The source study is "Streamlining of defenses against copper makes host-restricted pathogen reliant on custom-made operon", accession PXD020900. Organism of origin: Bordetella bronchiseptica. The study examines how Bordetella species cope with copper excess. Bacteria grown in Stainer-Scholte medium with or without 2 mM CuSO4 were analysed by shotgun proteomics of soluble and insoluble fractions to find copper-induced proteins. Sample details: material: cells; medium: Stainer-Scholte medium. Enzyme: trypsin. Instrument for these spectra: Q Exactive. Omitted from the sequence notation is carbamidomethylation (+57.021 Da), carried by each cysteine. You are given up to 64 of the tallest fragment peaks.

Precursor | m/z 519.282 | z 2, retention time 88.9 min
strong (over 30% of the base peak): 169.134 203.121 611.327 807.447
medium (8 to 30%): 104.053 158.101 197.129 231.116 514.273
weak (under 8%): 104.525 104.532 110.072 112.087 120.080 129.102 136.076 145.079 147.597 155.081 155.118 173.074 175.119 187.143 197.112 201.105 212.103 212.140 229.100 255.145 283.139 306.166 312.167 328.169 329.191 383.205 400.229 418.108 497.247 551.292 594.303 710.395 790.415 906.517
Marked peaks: 175.119 -> y1+, 329.191 -> y3+, 400.229 -> y4+, 514.273 -> y5+, 611.327 -> y6+, 306.166 -> y6++, 710.395 -> y7+, 807.447 -> y8+, 906.517 -> y9+, 231.116 -> b2+, 328.169 -> b3+, 255.145 -> y2-NH3+, 312.167 -> y3-NH3+, 383.205 -> y4-NH3+, 497.247 -> y5-NH3+, 594.303 -> y6-NH3+, 790.415 -> y8-NH3+, 203.121 -> a2+, 155.081 -> internal GP, 169.134 -> internal VP-CO, 197.129 -> internal VP, 212.103 -> internal PN, 283.139 -> internal PNA, 104.053 -> imm. M, 112.087 -> imm. R-NH3
Candidates, best first:
1) MVPVPNAGPR: high, 99%
Elemental formula: C45H76N14O12S
Theoretical neutral mass: 1036.5488 Da
Cleavages seen: 8 of 9
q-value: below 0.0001
From protein: ABC transporter, substrate-binding protein, family 5 (L490_4417, A0ABR4RPY4)
Residues: 237-246
Order not fixed by the main ion series: G8-P9